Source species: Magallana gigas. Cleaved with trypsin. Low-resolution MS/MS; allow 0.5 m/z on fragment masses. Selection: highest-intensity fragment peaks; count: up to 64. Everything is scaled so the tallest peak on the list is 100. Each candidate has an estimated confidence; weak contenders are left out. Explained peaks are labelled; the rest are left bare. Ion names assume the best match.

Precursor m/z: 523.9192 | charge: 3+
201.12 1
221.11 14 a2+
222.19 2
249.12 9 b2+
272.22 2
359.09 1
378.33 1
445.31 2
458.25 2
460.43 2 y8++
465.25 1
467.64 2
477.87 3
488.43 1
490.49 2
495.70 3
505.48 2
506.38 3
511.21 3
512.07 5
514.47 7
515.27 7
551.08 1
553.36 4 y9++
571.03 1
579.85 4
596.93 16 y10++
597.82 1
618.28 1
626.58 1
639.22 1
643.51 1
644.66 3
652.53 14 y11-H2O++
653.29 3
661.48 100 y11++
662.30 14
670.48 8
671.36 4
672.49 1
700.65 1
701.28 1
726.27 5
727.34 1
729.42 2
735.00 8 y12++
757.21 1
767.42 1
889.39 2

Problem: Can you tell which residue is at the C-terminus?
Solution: Lysine, i.e. K.

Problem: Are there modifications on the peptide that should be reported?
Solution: No, none to report.

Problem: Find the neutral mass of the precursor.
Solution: The expression (m/z − 1.00728) × 3 evaluates to 1568.736 Da.

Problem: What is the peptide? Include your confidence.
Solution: {"TFESWSDDEVKVK": "very high, 99%"}

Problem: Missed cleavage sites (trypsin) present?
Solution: 1, on the C-terminal side of K11.

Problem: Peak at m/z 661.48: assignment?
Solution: m/z: 661.48 | Ion: y11++ | Description: the last 11 residues (ESWSDDEVKVK), charge 2+

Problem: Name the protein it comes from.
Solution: Polyamine oxidase 3 (CGI_10014981, K1P2Y9), residues 363 to 375; it is shared, with other genes numbering 1.

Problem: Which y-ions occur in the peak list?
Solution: y8, y9, y10, y11 and y12.